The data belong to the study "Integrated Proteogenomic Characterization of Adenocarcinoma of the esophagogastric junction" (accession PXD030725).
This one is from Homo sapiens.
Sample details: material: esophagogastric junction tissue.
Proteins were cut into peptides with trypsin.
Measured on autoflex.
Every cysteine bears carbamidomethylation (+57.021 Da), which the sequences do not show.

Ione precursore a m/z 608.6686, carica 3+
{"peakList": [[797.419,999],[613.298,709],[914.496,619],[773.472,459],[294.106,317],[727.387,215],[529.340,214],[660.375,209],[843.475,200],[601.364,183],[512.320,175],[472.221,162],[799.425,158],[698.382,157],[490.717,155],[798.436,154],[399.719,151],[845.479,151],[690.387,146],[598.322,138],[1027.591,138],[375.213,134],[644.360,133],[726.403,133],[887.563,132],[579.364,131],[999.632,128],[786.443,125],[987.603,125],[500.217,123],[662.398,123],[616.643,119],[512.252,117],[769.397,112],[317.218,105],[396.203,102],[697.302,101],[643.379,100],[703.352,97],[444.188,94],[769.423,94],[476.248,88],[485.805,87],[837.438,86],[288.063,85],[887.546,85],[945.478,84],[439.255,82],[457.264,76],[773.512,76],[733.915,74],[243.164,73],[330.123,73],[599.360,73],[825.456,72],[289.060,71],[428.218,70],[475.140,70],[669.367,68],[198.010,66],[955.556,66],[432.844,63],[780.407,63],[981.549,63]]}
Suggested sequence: M(ox)AD(-h2o)AIILAIAGGQELLAR
ID confidence: unlikely, 35%
Lower-ranked matches: something unlisted, likely, 65%
Peak labels: a5+ at 472.22; b5+ at 500.22; y5+ at 601.36; b6+ at 613.30; y7-NH3+ at 769.42; y7+ at 786.44; b8+ at 797.42; y8-H2O+ at 825.46; y8+ at 843.48; y9+ at 914.50; b10+ at 981.55; y10+ at 1027.59